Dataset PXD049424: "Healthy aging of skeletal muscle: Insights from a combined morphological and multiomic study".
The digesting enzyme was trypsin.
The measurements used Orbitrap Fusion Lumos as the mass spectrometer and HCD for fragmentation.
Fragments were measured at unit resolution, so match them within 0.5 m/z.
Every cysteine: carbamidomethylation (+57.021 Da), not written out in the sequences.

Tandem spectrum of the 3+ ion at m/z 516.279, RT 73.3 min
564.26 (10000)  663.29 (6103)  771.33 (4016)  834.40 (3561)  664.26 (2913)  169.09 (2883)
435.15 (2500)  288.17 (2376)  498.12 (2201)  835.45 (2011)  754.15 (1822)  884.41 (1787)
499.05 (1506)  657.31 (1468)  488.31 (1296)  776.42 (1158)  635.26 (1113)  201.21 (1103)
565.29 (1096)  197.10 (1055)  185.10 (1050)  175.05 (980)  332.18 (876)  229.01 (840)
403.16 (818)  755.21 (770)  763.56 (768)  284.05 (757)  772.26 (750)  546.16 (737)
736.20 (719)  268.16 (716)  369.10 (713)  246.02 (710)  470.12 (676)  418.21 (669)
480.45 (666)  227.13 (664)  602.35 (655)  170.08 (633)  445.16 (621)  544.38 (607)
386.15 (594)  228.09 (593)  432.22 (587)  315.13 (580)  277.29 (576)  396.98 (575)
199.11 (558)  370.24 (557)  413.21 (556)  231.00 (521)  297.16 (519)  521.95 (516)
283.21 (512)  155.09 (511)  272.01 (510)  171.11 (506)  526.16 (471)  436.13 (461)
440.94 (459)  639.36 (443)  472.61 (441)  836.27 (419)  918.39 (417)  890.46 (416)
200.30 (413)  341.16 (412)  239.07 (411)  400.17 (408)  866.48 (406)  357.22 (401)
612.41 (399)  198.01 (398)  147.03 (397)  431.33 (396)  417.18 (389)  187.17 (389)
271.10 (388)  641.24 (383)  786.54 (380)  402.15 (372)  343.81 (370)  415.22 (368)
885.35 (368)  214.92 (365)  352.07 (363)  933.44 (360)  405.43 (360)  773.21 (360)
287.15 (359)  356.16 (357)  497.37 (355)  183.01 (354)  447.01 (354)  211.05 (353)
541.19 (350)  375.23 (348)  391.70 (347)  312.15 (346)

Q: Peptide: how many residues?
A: It has 14 residues.

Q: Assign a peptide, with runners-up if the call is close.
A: DDGKGALNIVEFLR [99%]

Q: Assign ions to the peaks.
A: 175.05 is y1, 231.00 is b2, 288.17 is y2, 332.18 is y5^2, 435.15 is y3, 436.13 is y3+i, 526.16 is b6-H2O, 564.26 is y4, 565.29 is y4+i, 657.31 is b7, 663.29 is y5, 664.26 is y5+i, 771.33 is b8, 772.26 is b8+i, 776.42 is y6, 884.41 is b9, 885.35 is b9+i, 890.46 is y7

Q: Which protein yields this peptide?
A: Xin actin-binding repeat-containing protein 2 (XIRP2, A4UGR9), residues 2761 to 2774.

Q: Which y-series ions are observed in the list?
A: y1, y2, y3, y4, y5, y6 and y7.

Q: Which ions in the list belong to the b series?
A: b2, b7, b8 and b9.